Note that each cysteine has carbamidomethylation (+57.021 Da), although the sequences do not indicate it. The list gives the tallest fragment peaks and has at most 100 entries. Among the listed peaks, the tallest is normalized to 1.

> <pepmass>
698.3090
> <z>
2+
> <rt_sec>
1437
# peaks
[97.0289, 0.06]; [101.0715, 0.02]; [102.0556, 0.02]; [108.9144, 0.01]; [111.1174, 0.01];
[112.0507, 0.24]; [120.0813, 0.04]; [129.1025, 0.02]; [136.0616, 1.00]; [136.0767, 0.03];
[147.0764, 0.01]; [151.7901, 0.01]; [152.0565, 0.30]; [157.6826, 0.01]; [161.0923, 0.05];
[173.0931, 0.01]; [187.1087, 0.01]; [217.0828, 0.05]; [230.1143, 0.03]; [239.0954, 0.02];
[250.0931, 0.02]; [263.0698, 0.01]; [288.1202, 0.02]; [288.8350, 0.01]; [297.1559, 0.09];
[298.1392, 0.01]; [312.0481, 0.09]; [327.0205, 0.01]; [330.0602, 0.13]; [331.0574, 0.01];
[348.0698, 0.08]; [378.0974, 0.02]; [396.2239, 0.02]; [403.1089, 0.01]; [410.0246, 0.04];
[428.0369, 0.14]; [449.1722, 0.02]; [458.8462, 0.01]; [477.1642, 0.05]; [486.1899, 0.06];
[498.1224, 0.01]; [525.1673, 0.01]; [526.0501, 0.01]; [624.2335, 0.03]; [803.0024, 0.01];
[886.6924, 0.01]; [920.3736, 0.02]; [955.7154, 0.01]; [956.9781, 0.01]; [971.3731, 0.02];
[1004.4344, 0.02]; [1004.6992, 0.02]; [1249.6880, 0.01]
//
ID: M[Oxidation]DDVFPAQVSEAA (prob. 90%)
Precursor mass error: +0.8 ppm
Share of listed intensity explained: 9%
Bonds covered: 6 of 12
From protein: Chemotaxis protein cheW (CCNA_00803, A0A0H3C4M8)
Ion assignments: y2 (161.0923) | b4 (477.1642) | immonium F (120.0813) | b5 (624.2335) | b3 (378.0974) | a4 (449.1722) | immonium E (102.0556) | b8 (920.3736) | immonium Q (101.0715) | b2 (263.0698)

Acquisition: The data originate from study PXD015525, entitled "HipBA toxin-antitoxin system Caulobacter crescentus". The material is from Caulobacter vibrioides NA1000. Sample details: strain: NA1000; material: cells; genotype: wild type; time: exponential phase; medium: PYE; extract: SCX fraction, IMAC phosphopeptide enrichment. The peptides result from digestion with trypsin. Spectra from Q Exactive, fragmentation method HCD.